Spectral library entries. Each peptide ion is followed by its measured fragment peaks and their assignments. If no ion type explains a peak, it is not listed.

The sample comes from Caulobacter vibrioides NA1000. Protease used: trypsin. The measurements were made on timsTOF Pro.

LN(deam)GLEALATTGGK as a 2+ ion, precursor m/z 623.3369
286.137; 8 b3
362.204; 6 y4
371.229; 11 a4
399.224; 6 b4
415.184; 4 internal N(deam)GLE
463.250; 12 y5
500.271; 4 y11-H2O++
528.270; 5 b5
534.288; 26 y6
581.292; 8 b6-H2O
599.302; 9 b6
647.369; 25 y7
718.407; 37 y8
847.452; 44 y9
1017.551; 12 y11
1025.527; 12 b11-NH3
1132.582; 25 y12
1245.670; 100 parent
Match confidence: secure